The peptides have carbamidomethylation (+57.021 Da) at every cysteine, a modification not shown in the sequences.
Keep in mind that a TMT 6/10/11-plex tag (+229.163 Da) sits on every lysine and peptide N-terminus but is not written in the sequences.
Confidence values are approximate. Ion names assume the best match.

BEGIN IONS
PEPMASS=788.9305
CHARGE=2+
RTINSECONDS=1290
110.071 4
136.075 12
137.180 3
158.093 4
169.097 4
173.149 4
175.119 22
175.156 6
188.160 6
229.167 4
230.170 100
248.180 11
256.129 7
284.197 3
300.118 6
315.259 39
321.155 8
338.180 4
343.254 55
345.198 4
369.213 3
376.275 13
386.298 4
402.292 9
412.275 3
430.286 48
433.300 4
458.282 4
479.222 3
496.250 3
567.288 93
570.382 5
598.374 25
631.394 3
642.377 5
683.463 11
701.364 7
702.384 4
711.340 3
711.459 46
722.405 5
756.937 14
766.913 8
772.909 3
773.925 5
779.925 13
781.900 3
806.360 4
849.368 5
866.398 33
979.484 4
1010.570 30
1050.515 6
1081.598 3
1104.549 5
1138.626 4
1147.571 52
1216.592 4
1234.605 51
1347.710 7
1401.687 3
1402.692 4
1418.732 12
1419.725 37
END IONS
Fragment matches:
175.119,y1 +R
338.180,y2 +Y
496.250,y4 +GT
567.288,y5 +A
866.398,y8 +PSD
979.484,y9 +L
1050.515,y10 +A
1147.571,y11 +P
1234.605,y12 +S
343.254,b1 +I
430.286,b2 +S
598.374,b4 +PA
711.459,b5 +L
1010.570,b8 +PSD
1081.598,b9 +A
1138.626,b10 +G
158.093,y1-NH3
321.155,y2-NH3
479.222,y4-NH3
849.368,y8-NH3
1216.592,y12-H2O
412.275,b2-H2O
315.259,a1
402.292,a2
570.382,a4
683.463,a5
779.925,p-H2O++
169.097,PA internal
256.129,SPA internal
300.118,PSD internal
369.213,SPAL internal
136.075,immonium Y
230.170,intact tag
Interpretation: ISPALPSDAGTYR
Estimated confidence: almost certain, 99%
Runners-up: nothing close
PTMs: only the fixed ones | Formula: C67[13C]4H114N17[15N]O22 | Theoretical neutral mass: 1575.8460 Da | Precursor error: +0.3 ppm | Intensity explained: 78% | Cleavages seen: 10 of 12 | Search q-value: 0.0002

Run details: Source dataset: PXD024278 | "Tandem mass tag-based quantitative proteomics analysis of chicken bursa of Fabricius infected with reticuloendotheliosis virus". The specimen is from Gallus gallus. Peptides were generated by digestion with trypsin. Data were collected with HCD fragmentation on Q Exactive Plus.